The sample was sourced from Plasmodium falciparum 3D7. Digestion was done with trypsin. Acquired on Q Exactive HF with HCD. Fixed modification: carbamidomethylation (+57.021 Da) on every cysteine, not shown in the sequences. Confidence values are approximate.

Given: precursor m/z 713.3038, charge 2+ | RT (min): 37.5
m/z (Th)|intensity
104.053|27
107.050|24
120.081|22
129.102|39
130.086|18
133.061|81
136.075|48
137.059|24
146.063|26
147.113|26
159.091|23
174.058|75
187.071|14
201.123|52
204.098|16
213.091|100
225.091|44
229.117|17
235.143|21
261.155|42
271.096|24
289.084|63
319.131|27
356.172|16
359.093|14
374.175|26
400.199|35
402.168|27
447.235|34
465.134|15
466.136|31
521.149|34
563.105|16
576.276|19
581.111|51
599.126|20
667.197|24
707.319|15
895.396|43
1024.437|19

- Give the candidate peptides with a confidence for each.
  [Acetyl]-MDLESTMEWNK
Estimated probability: 99%

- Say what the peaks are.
  Imm-M at 104.053 | y1-H2O at 129.102 | y1-NH3 at 130.086 | a1 at 146.063 | y1 at 147.113 | Imm-W at 159.091 | b1 at 174.058 | y2 at 261.155 | b2 at 289.084 | a3 at 374.175 | b3 at 402.168 | y3 at 447.235 | y4 at 576.276 | y5 at 707.319 | y7 at 895.396 | y8 at 1024.437

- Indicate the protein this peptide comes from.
  RNA-binding protein, putative (PF3D7_1360900.1, C0H5J5), residues 1 to 11.

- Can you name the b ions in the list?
  b1, b2 and b3.

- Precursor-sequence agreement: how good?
  Referenced to the computed m/z of 713.3049, the error is -1.5 ppm.